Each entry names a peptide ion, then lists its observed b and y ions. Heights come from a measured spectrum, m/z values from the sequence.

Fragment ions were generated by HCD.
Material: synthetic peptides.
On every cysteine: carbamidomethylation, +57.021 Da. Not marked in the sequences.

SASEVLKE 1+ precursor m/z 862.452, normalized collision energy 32
(159.076,0.12) (b2), (246.108,0.12) (b3), (276.155,0.78) (y2), (375.151,1.00) (b4)
(389.239,0.62) (y3), (474.219,0.84) (b5), (488.308,0.15) (y4), (587.304,0.14) (b6)
(704.383,0.10) (y6)

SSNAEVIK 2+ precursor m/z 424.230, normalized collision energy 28
(147.113,0.32) (y1), (175.071,0.39) (b2), (260.197,0.22) (y2), (289.114,0.03) (b3)
(337.198,0.03) (y6 2+), (359.265,0.16) (y3), (360.151,0.03) (b4), (380.714,0.03) (y7 2+)
(488.308,0.16) (y4), (489.194,0.02) (b5), (559.345,0.42) (y5), (588.262,0.02) (b6)
(673.388,1.00) (y6), (760.420,0.25) (y7)

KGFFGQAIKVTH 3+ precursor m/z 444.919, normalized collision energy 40
(129.066,0.05) (y2 2+), (156.077,1.00) (y1), (186.124,0.03) (b2), (257.124,0.81) (y2)
(299.190,0.03) (y5 2+), (333.192,0.07) (b3), (334.708,0.02) (y6 2+), (356.193,0.24) (y3)
(398.737,0.01) (y7 2+), (427.248,0.06) (y8 2+), (480.261,0.09) (b4), (484.288,0.33) (y4)
(489.282,0.02) (b9 2+), (500.782,0.03) (y9 2+), (537.282,0.16) (b5), (597.372,0.19) (y5)
(665.341,0.08) (b6), (668.409,0.11) (y6), (736.378,0.08) (b7), (849.462,0.02) (b8)
(853.489,0.08) (y8), (1000.557,0.02) (y9)

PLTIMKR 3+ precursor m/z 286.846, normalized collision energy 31
(152.111,0.04) (y2 2+), (175.119,1.00) (y1), (211.144,0.34) (b2), (217.631,0.05) (y3 2+)
(274.173,0.08) (y4 2+), (303.214,0.56) (y2), (312.192,0.38) (b3), (324.697,0.14) (y5 2+)
(381.239,0.03) (y6 2+), (434.254,0.93) (y3), (547.338,0.52) (y4), (648.386,0.46) (y5)